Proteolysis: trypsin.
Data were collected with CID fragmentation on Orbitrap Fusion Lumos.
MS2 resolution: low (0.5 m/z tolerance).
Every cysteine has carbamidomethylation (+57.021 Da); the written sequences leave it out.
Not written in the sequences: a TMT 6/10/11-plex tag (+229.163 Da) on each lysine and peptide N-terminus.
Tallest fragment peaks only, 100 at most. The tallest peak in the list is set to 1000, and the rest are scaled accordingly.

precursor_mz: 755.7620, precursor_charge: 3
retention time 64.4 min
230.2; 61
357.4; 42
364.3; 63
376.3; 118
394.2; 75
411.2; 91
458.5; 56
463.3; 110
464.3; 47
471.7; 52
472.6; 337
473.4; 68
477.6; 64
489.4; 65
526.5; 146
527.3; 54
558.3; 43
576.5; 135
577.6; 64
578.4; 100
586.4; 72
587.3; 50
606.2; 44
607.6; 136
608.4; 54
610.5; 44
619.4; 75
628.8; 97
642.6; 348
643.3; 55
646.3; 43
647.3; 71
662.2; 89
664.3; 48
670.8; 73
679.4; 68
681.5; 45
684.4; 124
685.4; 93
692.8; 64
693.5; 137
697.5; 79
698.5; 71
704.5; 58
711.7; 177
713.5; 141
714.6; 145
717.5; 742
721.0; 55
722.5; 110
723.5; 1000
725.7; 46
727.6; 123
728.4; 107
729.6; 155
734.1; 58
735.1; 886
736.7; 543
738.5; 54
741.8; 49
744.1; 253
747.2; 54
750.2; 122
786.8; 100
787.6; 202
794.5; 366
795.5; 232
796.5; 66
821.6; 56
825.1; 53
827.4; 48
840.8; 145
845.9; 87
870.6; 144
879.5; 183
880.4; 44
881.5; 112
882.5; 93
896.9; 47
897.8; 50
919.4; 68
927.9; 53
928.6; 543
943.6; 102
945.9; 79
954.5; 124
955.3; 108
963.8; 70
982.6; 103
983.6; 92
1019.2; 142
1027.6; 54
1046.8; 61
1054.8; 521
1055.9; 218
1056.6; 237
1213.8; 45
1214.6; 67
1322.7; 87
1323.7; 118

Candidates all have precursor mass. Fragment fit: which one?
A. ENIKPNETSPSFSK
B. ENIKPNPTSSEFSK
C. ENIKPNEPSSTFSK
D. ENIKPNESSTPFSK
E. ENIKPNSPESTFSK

Option A: ENIKPNETSPSFSK.

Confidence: very strong
Peak labels:
ion	m/z
b9++	736.7
y5+	794.5
b7++	642.6
b4++	472.6
y5+ M+1	795.5
y11++	840.8
y13++	954.5
b9-H2O++	727.6
y1+	376.3
y6+	881.5
y2+	463.3
y7+	982.6
b4+	943.6
y10++	662.2
y10+	1322.7
y4+	697.5
b3+	586.4
y4-H2O+	679.4
y2+ M+1	464.3
y3+	610.5
a3+	558.3